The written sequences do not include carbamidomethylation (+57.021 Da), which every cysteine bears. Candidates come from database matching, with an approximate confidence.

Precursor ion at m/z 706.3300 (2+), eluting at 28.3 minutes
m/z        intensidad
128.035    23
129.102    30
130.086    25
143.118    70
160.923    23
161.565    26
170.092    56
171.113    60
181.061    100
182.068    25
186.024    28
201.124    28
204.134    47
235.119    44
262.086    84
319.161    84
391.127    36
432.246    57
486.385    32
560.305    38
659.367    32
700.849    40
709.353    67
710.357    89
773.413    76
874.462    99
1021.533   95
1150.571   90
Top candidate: NM[Oxidation]EFTNVQIDGK
Estimated confidence: 99%
Modified residues: oxidation on M2 | Calculated mass: 1410.6449 Da | Mass error: +0.4 ppm | Matched intensity: 53% | Cleavages seen: 9 of 11 | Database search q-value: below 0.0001 | Protein: Aminopeptidase N (Fjoh_2928, A5FFR3) | Position in protein: 61-72 | Stretches of unproven order: N1-M2, G11-K12
Fragment assignments: 204.134 y2; 319.161 y3; 432.246 y4; 560.305 y5; 659.367 y6; 773.413 y7; 874.462 y8; 1021.533 y9; 1150.571 y10; 262.086 b2; 391.127 b3; 129.102 y1-H2O; 130.086 y1-NH3

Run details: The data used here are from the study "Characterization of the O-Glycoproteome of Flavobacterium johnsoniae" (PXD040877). Taxon: Flavobacterium johnsoniae UW101. Cells fractionated into membrane, soluble and culture fluid; SDS-PAGE, 12 gel bands excised, in-gel trypsin digestion; label-free LC-MS/MS on Orbitrap Fusion Lumos. Recorded for this sample: strain: UW101; extract: SDS-PAGE gel bands, trypsin digest. Proteins were subjected to digestion with trypsin. The peptides were measured on Orbitrap Fusion Lumos.